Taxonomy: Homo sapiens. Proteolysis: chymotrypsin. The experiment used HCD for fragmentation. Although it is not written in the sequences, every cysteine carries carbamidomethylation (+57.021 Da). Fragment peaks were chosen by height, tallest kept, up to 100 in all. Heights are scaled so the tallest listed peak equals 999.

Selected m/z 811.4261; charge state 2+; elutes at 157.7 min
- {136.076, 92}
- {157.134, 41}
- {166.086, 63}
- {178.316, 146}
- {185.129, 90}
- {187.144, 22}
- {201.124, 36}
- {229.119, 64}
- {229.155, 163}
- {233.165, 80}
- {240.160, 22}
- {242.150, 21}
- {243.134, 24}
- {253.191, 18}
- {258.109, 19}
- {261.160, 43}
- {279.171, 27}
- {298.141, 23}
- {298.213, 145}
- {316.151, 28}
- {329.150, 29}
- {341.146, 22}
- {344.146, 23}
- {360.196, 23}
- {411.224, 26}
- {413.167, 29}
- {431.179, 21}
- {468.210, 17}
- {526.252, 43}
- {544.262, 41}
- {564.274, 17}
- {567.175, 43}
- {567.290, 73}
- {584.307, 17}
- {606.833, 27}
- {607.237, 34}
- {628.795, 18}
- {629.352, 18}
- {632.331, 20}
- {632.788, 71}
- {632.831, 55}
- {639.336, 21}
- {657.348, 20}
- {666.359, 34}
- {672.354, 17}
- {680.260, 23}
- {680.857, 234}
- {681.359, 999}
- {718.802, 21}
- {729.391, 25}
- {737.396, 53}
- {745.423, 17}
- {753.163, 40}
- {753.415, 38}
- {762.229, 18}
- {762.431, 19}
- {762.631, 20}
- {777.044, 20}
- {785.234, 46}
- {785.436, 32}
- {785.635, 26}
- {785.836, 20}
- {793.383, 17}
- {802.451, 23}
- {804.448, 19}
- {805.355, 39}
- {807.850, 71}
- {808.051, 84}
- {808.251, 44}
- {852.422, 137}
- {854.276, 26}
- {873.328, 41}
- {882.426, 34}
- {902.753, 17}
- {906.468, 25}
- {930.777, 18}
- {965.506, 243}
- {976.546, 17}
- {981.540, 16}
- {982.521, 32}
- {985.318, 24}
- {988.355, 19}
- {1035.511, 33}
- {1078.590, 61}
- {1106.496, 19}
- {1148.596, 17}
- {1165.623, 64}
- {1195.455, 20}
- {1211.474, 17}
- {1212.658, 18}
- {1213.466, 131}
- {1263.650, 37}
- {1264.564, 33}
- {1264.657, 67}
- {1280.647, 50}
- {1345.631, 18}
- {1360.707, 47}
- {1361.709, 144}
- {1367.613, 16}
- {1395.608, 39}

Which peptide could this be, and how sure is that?
LDLDSIIDAVRTQY [confident, 99%]

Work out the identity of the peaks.
m/z 136.076: immonium Y
m/z 201.124: a2
m/z 229.119: b2
m/z 526.252: b5-18
m/z 544.262: b5
m/z 567.290: y4
m/z 629.352: a6
m/z 639.336: b6-18
m/z 657.348: b6
m/z 666.359: y5
m/z 737.396: y6
m/z 852.422: y7
m/z 965.506: y8
m/z 1078.590: y9
m/z 1148.596: y10-17
m/z 1165.623: y10
m/z 1280.647: y11

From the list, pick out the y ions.
y4, y5, y6, y7, y8, y9, y10 and y11.

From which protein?
Keratin, type II cytoskeletal 1b (KRT77, Q7Z794), residues 329 to 342.